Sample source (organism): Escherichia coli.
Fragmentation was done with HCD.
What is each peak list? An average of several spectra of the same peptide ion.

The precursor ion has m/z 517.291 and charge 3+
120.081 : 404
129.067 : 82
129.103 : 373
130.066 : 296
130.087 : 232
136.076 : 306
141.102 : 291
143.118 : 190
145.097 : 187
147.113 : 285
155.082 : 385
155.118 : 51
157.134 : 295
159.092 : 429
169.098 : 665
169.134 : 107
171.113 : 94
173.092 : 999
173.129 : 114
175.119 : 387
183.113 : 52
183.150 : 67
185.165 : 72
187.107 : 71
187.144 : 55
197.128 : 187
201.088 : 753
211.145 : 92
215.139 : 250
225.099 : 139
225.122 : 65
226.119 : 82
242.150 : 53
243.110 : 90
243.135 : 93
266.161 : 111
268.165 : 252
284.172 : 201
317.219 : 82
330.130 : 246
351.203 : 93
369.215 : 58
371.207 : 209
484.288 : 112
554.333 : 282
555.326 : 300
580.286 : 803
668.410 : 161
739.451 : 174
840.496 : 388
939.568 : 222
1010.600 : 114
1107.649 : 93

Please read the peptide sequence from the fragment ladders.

A precursor at m/z 517.291 with charge 3+ means a neutral mass of 1548.851 Da.

y ladder, read from the C-terminal end, beginning with water plus a proton (19.018):
y1 147.113: +128.095 = K
y2 284.172: +137.059 = H
y3 371.207: +87.035 = S
y4 484.288: +113.081 = L/I
y5 555.326: +71.038 = A
y6 668.410: +113.084 = L/I
y7 739.451: +71.041 = A
y8 840.496: +101.045 = T
y9 939.568: +99.072 = V
y10 1010.600: +71.032 = A
y11 1107.649: +97.049 = P
From the last y ion to the intact peptide (MH+): 442.21 = a gap, not read here

Here is the b series, read from the N-terminus and starting from a proton (1.007):
b2 201.088: +200.081 = a mass that would fit A + E, or C + P
b3 330.130: +129.042 = E

The complement of y 1107.649 lies 113.09 from b 330.130: L/I

What the steps support is <200.081>ELPAVTALALSHK; they leave the rest open. Leu and Ile weigh the same, so both are written L.

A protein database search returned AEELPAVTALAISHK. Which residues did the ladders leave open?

Gap 200.081 -> AE (200.080)
The peptide's calculated mass is 1548.851 Da.

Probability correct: 0.99
Fragment assignments: 129.103 is y1-H2O, 130.087 is y1-NH3, 147.113 is y1, 173.092 is a2, 201.088 is b2, 266.161 is y2-H2O, 268.165 is PAV internal, 284.172 is y2, 330.130 is b3, 369.215 is PAVT internal, 371.207 is y3, 484.288 is y4, 554.333 is y11++, 555.326 is y5, 668.410 is y6, 739.451 is y7, 840.496 is y8, 939.568 is y9, 1010.600 is y10, 1107.649 is y11